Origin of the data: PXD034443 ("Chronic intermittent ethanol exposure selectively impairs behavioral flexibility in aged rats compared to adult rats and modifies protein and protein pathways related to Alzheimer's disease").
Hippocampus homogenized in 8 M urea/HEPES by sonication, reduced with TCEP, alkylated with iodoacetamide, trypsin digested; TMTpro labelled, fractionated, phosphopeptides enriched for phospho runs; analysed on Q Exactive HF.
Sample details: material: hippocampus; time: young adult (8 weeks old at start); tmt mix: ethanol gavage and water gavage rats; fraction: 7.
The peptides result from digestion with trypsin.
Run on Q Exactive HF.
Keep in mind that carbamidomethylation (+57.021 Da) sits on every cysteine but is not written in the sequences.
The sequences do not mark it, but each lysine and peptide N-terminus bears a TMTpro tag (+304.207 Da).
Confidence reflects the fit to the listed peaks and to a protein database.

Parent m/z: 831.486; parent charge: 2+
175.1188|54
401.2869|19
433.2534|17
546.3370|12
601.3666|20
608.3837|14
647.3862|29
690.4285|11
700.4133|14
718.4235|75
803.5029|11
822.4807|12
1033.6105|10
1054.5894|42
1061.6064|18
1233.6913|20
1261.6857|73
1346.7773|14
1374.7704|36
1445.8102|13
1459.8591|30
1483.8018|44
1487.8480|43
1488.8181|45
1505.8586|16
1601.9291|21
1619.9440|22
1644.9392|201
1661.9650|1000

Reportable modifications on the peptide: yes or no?
Modifications to report: none.

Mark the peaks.
175.1188,y1
401.2869,y3
601.3666,y5
608.3837,b2
822.4807,p-H2O²⁺
1033.6105,a6
1054.5894,y9
1061.6064,b6
1233.6913,a8
1261.6857,b8
1346.7773,a9
1374.7704,b9
1459.8591,a10
1487.8480,b10
1661.9650,p

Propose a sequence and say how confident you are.
FRPLNEAEILR (99%)